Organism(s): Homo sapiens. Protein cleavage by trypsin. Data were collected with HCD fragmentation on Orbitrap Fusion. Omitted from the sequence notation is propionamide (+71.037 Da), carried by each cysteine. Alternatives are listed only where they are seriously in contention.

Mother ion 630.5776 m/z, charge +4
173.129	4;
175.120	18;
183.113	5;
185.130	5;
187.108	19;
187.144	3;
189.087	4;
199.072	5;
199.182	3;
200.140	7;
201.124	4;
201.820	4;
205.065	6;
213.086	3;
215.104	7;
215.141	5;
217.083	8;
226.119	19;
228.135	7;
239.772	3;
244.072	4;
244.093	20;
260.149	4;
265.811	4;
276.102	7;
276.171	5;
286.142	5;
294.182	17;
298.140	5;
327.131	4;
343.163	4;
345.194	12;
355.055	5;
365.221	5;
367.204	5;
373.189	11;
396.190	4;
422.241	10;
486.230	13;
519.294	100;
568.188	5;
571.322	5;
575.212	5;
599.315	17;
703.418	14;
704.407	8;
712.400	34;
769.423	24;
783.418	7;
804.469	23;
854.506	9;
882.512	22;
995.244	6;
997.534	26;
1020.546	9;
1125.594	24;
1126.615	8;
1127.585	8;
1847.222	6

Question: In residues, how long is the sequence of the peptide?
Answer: Peptide length = 24 residues.

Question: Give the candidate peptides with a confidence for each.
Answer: DVDRIIGLDQVAGM(+15.99)SETALPGAFK
Posterior probability: 99%
Next best: none close

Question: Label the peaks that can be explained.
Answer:
183.113	y3++
185.130	internal AL
187.108	a2+
189.087	internal SE-CO
199.072	internal SE-H2O
200.140	internal QV-CO
205.065	internal GM(+15.99)
215.104	b2+
217.083	internal SE
226.119	internal PGA
228.135	internal QV
244.093	internal DQ
260.149	y5++
276.102	internal AGM(+15.99)
276.171	y2-H2O+
286.142	internal GLD
294.182	y2+
343.163	internal DQV
365.221	y3+
373.189	internal PGAF
422.241	y4+
486.230	b4+
519.294	y5+
571.322	a5+
599.315	b5+
703.418	y7+
712.400	b6+
769.423	b7+
804.469	y8+
882.512	b8+
997.534	b9+
1020.546	y10+
1125.594	b10+

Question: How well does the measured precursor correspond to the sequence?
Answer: The mass error is +3.0 ppm, as the calculated m/z is 630.5757.

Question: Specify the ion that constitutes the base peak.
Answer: m/z 519.294 corresponds to y5+, i.e. the last 5 residues (PGAFK), charge 1+.

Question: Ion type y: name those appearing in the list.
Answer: y2, y3, y4, y5, y7, y8 and y10.

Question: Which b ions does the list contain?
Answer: b2, b4, b5, b6, b7, b8, b9 and b10.